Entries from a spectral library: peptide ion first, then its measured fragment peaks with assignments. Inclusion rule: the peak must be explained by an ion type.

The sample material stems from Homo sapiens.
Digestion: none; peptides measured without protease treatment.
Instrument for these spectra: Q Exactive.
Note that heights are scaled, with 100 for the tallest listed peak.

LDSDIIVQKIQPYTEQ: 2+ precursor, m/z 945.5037
147.076	22	y1
201.123	10	a2
229.119	17	b2
258.108	15	y2-H2O
316.153	10	b3
377.168	13	y3
431.177	29	b4
516.264	14	a5
544.261	37	b5
637.283	100	y5
657.349	17	b6
1006.505	18	y8
1117.563	11	y9-NH3
1125.654	18	b10
1134.589	16	y9
1233.642	32	y10
1253.716	36	b11
1346.748	23	y11
How sure: confident